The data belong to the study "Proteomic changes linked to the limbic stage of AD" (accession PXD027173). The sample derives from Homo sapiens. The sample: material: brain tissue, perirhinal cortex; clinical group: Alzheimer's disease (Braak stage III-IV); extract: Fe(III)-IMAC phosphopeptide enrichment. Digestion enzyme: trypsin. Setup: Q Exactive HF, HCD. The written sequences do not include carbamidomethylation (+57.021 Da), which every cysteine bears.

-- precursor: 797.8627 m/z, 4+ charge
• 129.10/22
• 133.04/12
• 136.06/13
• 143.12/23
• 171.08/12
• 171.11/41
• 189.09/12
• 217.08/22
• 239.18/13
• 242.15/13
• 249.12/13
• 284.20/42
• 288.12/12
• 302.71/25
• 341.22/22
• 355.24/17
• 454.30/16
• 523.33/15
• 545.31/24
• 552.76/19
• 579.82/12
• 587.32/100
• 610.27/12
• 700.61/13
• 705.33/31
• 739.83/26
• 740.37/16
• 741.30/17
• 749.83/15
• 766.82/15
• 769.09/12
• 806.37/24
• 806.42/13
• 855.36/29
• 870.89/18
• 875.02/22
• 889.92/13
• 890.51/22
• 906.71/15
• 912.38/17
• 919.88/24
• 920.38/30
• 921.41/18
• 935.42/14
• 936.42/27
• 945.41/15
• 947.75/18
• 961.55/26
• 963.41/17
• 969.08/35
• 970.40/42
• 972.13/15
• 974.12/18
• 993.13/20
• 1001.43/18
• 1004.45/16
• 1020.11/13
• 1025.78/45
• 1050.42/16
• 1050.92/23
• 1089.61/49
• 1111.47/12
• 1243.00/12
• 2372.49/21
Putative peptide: LGLAVIHGEAQCTELDM(ox)DDGRHS(ph)PPM(ox)VK (99%)
Monoisotopic mass: 3187.4138 Da | Mass error: +2.5 ppm | Bonds covered: 16 of 27 | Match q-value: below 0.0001 | Protein: Phosphoribosyl pyrophosphate synthase-associated protein 1 (PRPSAP1, Q14558) | Location: 193-220 | Organism: Homo sapiens | Measured neutral mass: 3187.422 Da | Residues the ladder does not order: I6-H7, G8-E9, L15-D16, M17-D18, G20-S23, P24-K28
Peak labels: y1-H2O = 129.10, immonium C(cam) = 133.04, a2 = 143.12, b2 = 171.11, int. GLA = 242.15, b3 = 284.20, int. GLAV = 341.22, b4 = 355.24, b5 = 454.30, y5-CH4SO = 523.33, b11²⁺ = 545.31, y9²⁺ = 552.76, y5 = 587.32, y10²⁺ = 610.27, y17³⁺ = 700.61, b14²⁺ = 740.37, y12²⁺ = 741.30, y13-H3PO4²⁺ = 749.83, y14-H3PO4²⁺ = 806.37, y14²⁺ = 855.36, y15-H3PO4²⁺ = 870.89, b9 = 890.51, y23³⁺ = 912.38, y15²⁺ = 919.88, y15²⁺ iso1 = 920.38, y16-H3PO4²⁺ = 921.41, y24³⁺ = 945.41, b10 = 961.55, y25³⁺ = 969.08, y16²⁺ = 970.40, y17-H3PO4²⁺ = 1001.43, y27³⁺ = 1025.78, y17²⁺ = 1050.42, y17²⁺ iso1 = 1050.92, b11 = 1089.61, y21²⁺ = 1243.00